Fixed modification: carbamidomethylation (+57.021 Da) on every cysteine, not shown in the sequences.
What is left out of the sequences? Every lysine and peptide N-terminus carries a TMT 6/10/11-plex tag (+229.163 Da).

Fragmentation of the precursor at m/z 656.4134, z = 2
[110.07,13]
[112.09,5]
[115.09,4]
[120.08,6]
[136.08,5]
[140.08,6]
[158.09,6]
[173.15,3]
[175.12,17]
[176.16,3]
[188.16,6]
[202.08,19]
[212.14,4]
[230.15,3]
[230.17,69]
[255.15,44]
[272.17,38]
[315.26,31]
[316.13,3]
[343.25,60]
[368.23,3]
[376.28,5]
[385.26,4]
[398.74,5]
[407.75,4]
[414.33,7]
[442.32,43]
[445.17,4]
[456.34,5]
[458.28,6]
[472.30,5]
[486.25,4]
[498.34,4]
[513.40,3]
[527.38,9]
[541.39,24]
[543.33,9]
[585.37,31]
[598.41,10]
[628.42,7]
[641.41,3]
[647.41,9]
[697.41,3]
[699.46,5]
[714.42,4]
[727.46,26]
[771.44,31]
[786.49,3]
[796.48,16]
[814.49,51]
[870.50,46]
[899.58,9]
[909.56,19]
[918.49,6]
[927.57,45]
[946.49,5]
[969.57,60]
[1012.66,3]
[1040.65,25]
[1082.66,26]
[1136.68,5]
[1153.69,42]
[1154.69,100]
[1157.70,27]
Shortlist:
- LVVGESLIPR | confident
Calculated monoisotopic mass: 1310.8125 Da; Mass error: -0.2 ppm; Intensity explained: 68%; Bond coverage: 9 of 9; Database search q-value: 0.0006; Residues the ladder does not order: none
Assignments:
112.09: imm(R-NH3)
158.09: y1-NH3
175.12: y1
230.17: intact tag
255.15: y2-NH3
272.17: y2
315.26: a1
343.25: b1
368.23: y3-NH3
385.26: y3
414.33: a2
442.32: b2
498.34: y4
513.40: a3
541.39: b3
585.37: y5
598.41: b4
647.41: prec-H2O++
699.46: a5
714.42: y6
727.46: b5
771.44: y7
786.49: a6
796.48: b6-H2O
814.49: b6
870.50: y8
899.58: a7
909.56: b7-H2O
927.57: b7
969.57: y9
1012.66: a8
1040.65: b8

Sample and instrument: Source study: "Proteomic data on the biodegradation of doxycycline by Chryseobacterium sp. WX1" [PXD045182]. The analysed material came from Chryseobacterium sp. P567. Enzyme used for proteolysis: trypsin. Mass spectrometer: Orbitrap Exploris 480. Fragmentation method: HCD.